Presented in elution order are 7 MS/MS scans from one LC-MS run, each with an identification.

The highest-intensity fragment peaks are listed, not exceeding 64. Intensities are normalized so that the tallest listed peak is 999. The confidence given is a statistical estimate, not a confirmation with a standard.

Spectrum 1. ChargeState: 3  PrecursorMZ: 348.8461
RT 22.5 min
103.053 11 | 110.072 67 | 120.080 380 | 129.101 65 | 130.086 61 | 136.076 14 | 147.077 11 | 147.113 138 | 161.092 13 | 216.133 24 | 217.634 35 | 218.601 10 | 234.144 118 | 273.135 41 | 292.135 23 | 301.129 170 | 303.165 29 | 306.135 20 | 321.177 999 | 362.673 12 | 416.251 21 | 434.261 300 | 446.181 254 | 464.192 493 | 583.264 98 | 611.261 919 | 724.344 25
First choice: HYYFISSK, probability 0.99
Calculated mass: 1043.5076 Da
Measured neutral mass: 1043.516 Da
Peak annotations:
- y1, 147.11
- y2, 234.14
- y3, 321.18
- y3^2+, 161.09
- y4, 434.26
- y4^2+, 217.63
- b2, 301.13
- b3, 464.19
- b4, 611.26
- b4^2+, 306.14
- b5, 724.34
- b5^2+, 362.67
- y1-18, 129.10
- y1-17, 130.09
- y2-18, 216.13
- y3-18, 303.17
- y4-18, 416.25
- b3-18, 446.18
- a2, 273.14
- a4, 583.26
- Imm-H, 110.07
- Imm-F, 120.08
- Imm-Y, 136.08

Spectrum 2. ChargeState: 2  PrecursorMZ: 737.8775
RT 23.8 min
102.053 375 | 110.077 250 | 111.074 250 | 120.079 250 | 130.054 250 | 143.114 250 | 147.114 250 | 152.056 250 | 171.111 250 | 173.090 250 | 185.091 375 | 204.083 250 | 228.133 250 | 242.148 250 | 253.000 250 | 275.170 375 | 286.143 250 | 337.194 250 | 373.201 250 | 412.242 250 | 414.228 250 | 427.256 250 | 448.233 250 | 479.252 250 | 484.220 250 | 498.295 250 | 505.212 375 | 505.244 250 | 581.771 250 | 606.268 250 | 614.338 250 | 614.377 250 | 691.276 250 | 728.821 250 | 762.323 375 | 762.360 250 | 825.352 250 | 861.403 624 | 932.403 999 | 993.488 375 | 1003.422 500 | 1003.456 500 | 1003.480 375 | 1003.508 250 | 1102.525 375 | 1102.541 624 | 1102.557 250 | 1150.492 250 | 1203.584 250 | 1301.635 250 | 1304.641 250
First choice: VATTVAAVAADDDGAK, probability 0.99
Calculated mass: 1473.7311 Da
Measured neutral mass: 1473.740 Da
Peak annotations:
- y1, 147.11
- y3, 275.17
- y7, 691.28
- y8, 762.32
- y9, 861.40
- y11, 1003.48
- y12, 1102.54
- y13, 1203.58
- y14, 1304.64
- b2, 171.11
- b4, 373.20
- VAA internal, 242.15

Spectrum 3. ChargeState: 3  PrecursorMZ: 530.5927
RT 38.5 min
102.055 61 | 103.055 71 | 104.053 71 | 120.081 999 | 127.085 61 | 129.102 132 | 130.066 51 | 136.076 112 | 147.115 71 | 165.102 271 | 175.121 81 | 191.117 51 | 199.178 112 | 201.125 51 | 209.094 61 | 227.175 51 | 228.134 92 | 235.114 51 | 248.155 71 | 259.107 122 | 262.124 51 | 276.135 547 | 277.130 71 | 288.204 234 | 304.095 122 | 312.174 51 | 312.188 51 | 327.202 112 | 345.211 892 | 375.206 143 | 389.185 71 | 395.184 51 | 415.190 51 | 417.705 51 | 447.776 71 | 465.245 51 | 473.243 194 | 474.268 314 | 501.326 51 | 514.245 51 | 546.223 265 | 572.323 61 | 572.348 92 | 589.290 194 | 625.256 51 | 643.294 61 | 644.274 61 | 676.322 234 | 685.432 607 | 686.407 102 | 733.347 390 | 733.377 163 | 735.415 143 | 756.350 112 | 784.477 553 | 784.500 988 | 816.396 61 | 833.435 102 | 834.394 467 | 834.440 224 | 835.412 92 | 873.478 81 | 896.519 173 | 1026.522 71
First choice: MGDIEPLTGSDGEIR, probability 0.99
Calculated mass: 1588.7403 Da
Measured neutral mass: 1588.756 Da
Peak annotations:
- y1, 175.12
- y2, 288.20
- y4, 474.27
- y5, 589.29
- y6, 676.32
- y7, 733.35
- y8, 834.39
- y8^2+, 417.71
- b3, 304.10
- b5, 546.22
- b7, 756.35
- y8-18, 816.40
- y9-18^2+, 465.25
- y10-18, 1026.52
- b6-18, 625.26
- Imm-E, 102.06
- Imm-M, 104.05

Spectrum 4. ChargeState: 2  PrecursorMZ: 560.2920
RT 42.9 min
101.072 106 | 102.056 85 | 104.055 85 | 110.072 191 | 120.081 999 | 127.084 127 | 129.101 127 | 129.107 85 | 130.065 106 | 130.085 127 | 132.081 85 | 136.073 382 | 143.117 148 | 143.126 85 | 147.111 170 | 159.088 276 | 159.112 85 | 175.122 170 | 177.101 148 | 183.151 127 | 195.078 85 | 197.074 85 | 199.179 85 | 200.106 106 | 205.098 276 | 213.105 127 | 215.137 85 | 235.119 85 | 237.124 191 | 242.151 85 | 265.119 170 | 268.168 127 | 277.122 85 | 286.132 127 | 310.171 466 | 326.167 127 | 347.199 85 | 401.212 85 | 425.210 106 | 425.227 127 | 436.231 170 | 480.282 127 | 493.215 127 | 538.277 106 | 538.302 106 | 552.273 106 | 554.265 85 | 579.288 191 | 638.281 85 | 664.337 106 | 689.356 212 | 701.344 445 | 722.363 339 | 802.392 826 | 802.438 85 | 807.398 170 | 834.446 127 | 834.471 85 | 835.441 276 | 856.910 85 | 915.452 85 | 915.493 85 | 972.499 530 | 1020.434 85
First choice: FGITYIDYK, probability 0.99
Calculated mass: 1118.5648 Da
Measured neutral mass: 1118.569 Da
Peak annotations:
- y1, 147.11
- y2, 310.17
- y3, 425.21
- y4, 538.28
- y5, 701.34
- y6, 802.39
- y7, 915.49
- y8, 972.50
- b2, 205.10
- y1-18, 129.10
- y1-17, 130.09
- b4-18, 401.21
- a2, 177.10
- IT internal, 215.14
- Imm-F, 120.08
- Imm-Y, 136.07

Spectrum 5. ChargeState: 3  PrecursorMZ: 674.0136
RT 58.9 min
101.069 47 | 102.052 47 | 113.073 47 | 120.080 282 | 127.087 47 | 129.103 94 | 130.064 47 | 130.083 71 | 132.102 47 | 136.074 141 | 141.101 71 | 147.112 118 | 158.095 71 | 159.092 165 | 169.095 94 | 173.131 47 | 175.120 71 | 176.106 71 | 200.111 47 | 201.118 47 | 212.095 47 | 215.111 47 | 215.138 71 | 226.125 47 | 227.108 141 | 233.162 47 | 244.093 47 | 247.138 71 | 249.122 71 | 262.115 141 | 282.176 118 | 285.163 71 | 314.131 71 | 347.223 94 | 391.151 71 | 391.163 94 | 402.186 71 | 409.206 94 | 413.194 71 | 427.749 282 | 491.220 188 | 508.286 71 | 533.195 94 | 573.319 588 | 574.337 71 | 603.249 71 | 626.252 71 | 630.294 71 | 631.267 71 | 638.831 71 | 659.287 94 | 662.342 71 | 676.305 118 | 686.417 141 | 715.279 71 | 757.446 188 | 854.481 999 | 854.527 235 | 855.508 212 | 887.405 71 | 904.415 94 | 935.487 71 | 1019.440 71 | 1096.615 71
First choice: FNEWVFTGNAPALPESLK, probability 0.99
Calculated mass: 2019.0102 Da
Measured neutral mass: 2019.019 Da
Peak annotations:
- y1, 147.11
- y3, 347.22
- y5, 573.32
- y6, 686.42
- y7, 757.45
- y8, 854.48
- y8^2+, 427.75
- y11, 1096.62
- b2, 262.12
- b3, 391.16
- b5, 676.31
- y1-18, 129.10
- y1-17, 130.08
- b5-17, 659.29
- AP-28 internal, 141.10
- AP internal, 169.10
- NE internal, 244.09
- FT internal, 249.12
- PES internal, 314.13
- Imm-F, 120.08
- Imm-W, 159.09

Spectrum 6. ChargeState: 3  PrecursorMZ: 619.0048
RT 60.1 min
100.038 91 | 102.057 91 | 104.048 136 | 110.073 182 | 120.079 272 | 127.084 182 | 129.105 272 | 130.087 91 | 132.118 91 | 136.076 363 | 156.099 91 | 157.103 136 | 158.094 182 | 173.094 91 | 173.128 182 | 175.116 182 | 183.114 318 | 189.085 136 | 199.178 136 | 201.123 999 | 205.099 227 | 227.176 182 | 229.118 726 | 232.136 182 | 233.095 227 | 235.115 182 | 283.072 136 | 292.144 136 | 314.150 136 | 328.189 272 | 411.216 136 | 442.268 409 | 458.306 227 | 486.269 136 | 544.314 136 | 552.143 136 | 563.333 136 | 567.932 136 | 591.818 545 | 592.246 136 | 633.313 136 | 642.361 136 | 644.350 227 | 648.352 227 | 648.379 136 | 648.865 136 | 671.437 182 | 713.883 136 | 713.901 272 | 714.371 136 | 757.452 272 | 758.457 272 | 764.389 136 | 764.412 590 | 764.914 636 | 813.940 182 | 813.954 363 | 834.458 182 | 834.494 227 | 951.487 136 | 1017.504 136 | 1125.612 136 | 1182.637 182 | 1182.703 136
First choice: DLVTMLGGPHYNVLLGR, probability 0.99
Calculated mass: 1853.9822 Da
From protein: Peroxidase (LOC115699599, A0A803RBH0)
Protein's organism: Cannabis sativa
Measured neutral mass: 1853.993 Da
Peak annotations:
- y1, 175.12
- y2, 232.14
- y4, 458.31
- y7, 834.49
- y8^2+, 486.27
- y10, 1125.61
- y11, 1182.64
- y11^2+, 591.82
- y12^2+, 648.35
- y13^2+, 713.88
- y14^2+, 764.41
- y15^2+, 813.94
- b2, 229.12
- b3, 328.19
- y1-17, 158.09
- b4-18, 411.22
- a2, 201.12
- TM-28 internal, 205.10
- LL internal, 227.18
- TM internal, 233.10
- Imm-H, 110.07
- Imm-Y, 136.08
- y14^2+ M+1, 764.91

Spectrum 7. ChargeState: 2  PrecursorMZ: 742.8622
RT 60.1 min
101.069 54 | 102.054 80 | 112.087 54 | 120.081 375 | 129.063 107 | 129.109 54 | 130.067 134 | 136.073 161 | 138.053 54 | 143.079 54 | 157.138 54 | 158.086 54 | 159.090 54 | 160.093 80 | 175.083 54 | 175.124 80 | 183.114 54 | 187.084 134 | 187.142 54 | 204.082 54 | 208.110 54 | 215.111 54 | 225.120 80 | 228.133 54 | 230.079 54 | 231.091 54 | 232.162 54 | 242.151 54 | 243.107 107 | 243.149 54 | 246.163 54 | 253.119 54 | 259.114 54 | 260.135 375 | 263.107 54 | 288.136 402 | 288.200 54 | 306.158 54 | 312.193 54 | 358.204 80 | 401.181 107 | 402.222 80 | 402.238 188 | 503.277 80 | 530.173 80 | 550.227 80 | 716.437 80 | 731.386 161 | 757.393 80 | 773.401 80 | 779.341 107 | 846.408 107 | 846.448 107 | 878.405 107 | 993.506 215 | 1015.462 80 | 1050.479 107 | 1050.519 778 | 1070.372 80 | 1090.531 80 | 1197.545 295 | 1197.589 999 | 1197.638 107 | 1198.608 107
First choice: TWFGFDDIQSIR, probability 0.90
Calculated mass: 1483.7096 Da
Measured neutral mass: 1483.710 Da
Peak annotations:
- y2, 288.20
- y7, 846.45
- y8, 993.51
- y9, 1050.52
- y10, 1197.59
- b2, 288.14
- b10, 1197.55
- y3-17, 358.20
- a2, 260.14
- IQ internal, 242.15
- Imm-R-17, 112.09
- Imm-F, 120.08
- Imm-W, 159.09

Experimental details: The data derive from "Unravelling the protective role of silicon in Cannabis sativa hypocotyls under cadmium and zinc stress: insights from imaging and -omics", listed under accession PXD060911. Sample species: Cannabis sativa. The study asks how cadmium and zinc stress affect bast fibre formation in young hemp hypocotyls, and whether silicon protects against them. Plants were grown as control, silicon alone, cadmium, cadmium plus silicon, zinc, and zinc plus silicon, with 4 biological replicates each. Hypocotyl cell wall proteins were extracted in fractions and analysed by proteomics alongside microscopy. Conditions of this sample: material: hypocotyl; treatment: cadmium + silicon. Protease: trypsin. Spectra were acquired by CID fragmentation; the instrument was TripleTOF 6600.